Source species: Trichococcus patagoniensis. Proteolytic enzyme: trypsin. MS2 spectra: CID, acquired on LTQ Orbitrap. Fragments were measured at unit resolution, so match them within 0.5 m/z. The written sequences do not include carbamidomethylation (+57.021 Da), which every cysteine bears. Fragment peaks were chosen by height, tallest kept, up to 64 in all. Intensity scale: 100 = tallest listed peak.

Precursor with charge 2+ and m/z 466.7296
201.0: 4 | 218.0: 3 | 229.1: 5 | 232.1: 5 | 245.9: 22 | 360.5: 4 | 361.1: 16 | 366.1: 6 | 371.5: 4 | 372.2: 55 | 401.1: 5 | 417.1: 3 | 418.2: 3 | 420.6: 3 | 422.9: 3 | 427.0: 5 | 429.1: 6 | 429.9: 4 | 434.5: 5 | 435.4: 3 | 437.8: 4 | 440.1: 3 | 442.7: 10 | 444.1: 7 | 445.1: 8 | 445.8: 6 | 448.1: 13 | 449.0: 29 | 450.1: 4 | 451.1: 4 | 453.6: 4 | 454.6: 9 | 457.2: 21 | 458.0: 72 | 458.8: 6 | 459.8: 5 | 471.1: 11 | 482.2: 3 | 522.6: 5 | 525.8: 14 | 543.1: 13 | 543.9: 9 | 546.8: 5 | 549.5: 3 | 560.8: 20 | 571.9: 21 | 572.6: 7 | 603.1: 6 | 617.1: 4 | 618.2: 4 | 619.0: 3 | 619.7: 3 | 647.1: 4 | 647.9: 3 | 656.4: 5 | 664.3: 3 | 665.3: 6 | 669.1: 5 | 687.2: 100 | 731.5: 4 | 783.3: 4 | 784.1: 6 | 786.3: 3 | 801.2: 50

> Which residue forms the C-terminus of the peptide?
K (lysine).

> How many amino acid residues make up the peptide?
Residue count: 9.

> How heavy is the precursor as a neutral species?
Applying (m/z − 1.00728) × 2 yields 931.445 Da.

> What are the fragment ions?
372.2 [y4]; 471.1 [y5]; 571.9 [y6]; 687.2 [y7]; 801.2 [y8]; 245.9 [b2]; 361.1 [b3]; 201.0 [y2-NH3]; 783.3 [y8-H2O]; 229.1 [b2-NH3]; 543.1 [b5-H2O]

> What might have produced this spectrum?
MNDTVPGAK
How sure: confident

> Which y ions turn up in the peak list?
y4, y5, y6, y7 and y8.

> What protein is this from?
Phosphate ABC transporter ATP-binding protein (PhoT family) (C8U37_106145, A0A2T5IMF4), residues 70 to 78.

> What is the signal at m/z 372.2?
The signal at m/z 372.2 corresponds to y4, namely the last 4 residues (PGAK), charge 1+.